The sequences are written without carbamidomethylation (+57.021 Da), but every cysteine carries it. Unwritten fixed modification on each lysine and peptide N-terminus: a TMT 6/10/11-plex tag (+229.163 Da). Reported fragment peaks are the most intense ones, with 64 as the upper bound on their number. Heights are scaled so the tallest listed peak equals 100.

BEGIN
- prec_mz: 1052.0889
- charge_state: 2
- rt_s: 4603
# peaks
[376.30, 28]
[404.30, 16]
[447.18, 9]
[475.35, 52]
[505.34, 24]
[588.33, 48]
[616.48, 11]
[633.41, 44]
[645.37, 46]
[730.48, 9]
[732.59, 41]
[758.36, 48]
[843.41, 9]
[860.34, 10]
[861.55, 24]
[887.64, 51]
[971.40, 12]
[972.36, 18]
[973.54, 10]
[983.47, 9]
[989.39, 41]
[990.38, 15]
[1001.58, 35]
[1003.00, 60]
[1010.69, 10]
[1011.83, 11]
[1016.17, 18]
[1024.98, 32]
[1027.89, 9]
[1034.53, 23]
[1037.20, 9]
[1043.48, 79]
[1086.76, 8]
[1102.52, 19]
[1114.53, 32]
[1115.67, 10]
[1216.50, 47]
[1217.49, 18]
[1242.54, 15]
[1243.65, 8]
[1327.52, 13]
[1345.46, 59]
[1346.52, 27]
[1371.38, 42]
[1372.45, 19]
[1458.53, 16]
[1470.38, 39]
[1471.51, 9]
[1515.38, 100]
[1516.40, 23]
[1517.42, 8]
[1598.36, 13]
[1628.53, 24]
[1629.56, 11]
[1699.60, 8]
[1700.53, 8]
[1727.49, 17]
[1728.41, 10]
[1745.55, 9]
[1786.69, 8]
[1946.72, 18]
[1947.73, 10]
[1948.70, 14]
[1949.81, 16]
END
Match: SSAIGIENIQEVQEK
How sure: 99%
Modifications: only the fixed ones; Formula: C85[13C]8H157N21[15N]2O31; Error: +0.4 ppm; Share of listed intensity explained: 60%; Order taken from the database: E14-K15
Annotation: 376.30 = y1 or a2, 404.30 = b2, 447.18 = a3, 475.35 = b3, 505.34 = y2, 588.33 = b4, 633.41 = y3, 645.37 = b5, 730.48 = a6, 732.59 = y4, 758.36 = b6, 843.41 = y5-H2O, 861.55 = y5, 887.64 = b7, 971.40 = y6-H2O, 972.36 = y6-NH3, 973.54 = y6-NH3 isotope, 983.47 = b8-H2O, 989.39 = y6, 990.38 = y6 isotope, 1001.58 = b8, 1043.48 = precursor-H2O^2, 1102.52 = y7, 1114.53 = b9, 1115.67 = b9 isotope, 1216.50 = y8, 1217.49 = y8 isotope, 1242.54 = b10, 1243.65 = b10 isotope, 1345.46 = y9, 1346.52 = y9 isotope, 1458.53 = y10, 1786.69 = y14

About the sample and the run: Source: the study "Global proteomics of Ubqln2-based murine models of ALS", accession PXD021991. Organisms in this study: Homo sapiens and Mus musculus. Protein digestion was performed with trypsin. Precursors were fragmented using CID. Fragment tolerance: 0.5 m/z.